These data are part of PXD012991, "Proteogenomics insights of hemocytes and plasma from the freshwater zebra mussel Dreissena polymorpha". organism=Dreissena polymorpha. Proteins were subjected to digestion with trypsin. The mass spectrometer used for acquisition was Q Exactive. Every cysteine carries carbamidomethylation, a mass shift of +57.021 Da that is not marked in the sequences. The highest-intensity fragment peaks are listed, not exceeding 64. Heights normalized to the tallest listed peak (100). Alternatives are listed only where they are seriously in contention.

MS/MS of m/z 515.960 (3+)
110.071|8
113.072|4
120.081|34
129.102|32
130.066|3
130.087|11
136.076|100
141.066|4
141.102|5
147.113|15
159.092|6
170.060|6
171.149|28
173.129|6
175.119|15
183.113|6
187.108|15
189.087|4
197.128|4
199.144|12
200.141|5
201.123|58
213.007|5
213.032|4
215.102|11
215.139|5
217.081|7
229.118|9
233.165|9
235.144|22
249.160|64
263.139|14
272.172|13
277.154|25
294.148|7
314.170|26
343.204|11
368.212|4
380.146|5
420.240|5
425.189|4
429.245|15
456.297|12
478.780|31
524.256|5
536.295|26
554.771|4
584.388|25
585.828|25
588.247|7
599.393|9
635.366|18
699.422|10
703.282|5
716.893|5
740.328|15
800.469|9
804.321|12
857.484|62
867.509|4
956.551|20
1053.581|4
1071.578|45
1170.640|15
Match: IYVVDVGTDKLAPR 99%
Elemental formula: C70H116N18O21
Matched intensity: 68%
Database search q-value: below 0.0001
Order taken from the database: none
Annotation:
- 136.08: immonium Y
- 171.15: int. VV-CO
- 175.12: y1
- 187.11: int. VD-CO
- 189.09: int. TD-CO
- 199.14: int. VV
- 215.10: int. VD
- 217.08: int. TD
- 235.14: int. YV-CO
- 249.16: a2
- 263.14: int. YV
- 272.17: y2
- 277.15: b2
- 314.17: int. VVD
- 343.20: y3
- 420.24: y8-H2O++
- 429.25: y8++
- 456.30: y4
- 478.78: y9++
- 536.30: y10++
- 584.39: y5
- 585.83: y11++
- 635.37: y12++
- 699.42: y6
- 716.89: y13++
- 800.47: y7
- 857.48: y8
- 956.55: y9
- 1071.58: y10
- 1170.64: y11